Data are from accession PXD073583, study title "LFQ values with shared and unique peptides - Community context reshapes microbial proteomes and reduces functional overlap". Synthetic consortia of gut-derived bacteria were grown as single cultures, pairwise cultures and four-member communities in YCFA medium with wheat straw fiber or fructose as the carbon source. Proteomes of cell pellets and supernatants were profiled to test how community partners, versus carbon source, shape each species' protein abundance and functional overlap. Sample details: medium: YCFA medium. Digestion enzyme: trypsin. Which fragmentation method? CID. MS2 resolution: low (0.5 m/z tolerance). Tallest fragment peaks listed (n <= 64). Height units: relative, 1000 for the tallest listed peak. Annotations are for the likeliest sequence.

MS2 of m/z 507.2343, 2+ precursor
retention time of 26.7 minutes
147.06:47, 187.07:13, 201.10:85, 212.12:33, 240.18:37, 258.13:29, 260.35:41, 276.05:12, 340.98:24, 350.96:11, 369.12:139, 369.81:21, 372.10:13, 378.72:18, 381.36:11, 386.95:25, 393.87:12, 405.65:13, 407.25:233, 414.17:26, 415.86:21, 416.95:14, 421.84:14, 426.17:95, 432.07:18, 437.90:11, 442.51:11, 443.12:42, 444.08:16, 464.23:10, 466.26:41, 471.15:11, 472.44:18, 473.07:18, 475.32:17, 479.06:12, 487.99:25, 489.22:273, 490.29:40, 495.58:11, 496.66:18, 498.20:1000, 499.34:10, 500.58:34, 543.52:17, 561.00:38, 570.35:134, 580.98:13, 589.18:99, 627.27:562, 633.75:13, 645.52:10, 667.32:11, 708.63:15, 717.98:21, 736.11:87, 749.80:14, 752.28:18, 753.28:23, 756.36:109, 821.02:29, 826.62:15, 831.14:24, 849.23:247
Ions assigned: 147.06 y1, 240.18 b3-H2O, 258.13 b3, 260.35 y2, 369.12 b4-H2O, 407.25 y3, 414.17 y7++, 426.17 b5-H2O, 498.20 precursor-H2O++, 570.35 y4, 589.18 b6-H2O, 627.27 y5, 756.36 y6, 849.23 b8-H2O
Plausible peptides: {"EGAEGYM(+15.99)IK": "99%"}
PTMs: oxidation on M7 | Mass error: +0.5 ppm | Share of listed intensity explained: 68% | Backbone bonds with an ion: 7 of 8 | Protein: Putative aldouronate transport system substrate-binding protein (SAMN02745229_03502, A0A1M6DBY3) | Neutral mass: 1012.454 Da